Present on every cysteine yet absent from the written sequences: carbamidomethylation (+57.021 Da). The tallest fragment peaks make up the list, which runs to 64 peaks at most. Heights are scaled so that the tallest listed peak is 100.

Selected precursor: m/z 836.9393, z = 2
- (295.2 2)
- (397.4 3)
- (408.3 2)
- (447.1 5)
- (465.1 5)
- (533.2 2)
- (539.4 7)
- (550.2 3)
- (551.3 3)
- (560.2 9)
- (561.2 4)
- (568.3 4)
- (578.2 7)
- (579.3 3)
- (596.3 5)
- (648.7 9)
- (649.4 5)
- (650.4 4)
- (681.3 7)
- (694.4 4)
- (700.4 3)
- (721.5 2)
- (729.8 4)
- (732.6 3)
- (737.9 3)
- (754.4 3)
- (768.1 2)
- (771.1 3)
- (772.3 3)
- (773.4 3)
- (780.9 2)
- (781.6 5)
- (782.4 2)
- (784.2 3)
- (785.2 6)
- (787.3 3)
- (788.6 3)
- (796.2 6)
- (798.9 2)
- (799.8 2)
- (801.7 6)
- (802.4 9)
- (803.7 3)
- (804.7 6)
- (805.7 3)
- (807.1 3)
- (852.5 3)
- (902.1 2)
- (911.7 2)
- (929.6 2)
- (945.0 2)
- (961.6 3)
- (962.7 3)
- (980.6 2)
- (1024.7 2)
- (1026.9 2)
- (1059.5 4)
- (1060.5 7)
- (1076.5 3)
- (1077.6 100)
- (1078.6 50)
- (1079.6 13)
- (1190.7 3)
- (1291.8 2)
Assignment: MYSTIPQASALDLTR(+6.02) [confident]
Theoretical neutral mass: 1671.8597 Da | Error: +2.6 ppm | Share of listed intensity explained: 51% | Cleavages seen: 8 of 14 | Precursor neutral mass: 1671.864 Da | Stretches of unproven order: M1-Y2, A10-R15
Fragment matches: y10 1077.6 | y10 M+1 1078.6 | b5-H2O 578.2 | b4-H2O 465.1 | y7 781.6 | b5 596.3 | y6 694.4 | y10-H2O 1059.5 | a5 568.3 | y11 1190.7 | y8 852.5 | b5-H2O M+1 579.3 | b2 295.2 | y9 980.6 | y12 1291.8 | y7 M+1 782.4

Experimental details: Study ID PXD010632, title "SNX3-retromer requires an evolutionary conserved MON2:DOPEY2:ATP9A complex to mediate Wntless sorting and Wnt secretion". This sample is of Homo sapiens origin. Sample conditions: strain: RPE-1; material: cell lysate; extract: GFP nanotrap immunoprecipitation; silac channels: GFP (light), GFP-SNX3 (medium), GFP-SNX12 (heavy). The protein sample was treated with trypsin for digestion. Instrument = LTQ Orbitrap Velos; fragmentation = CID. The fragment scans are low resolution (about ±0.5 m/z).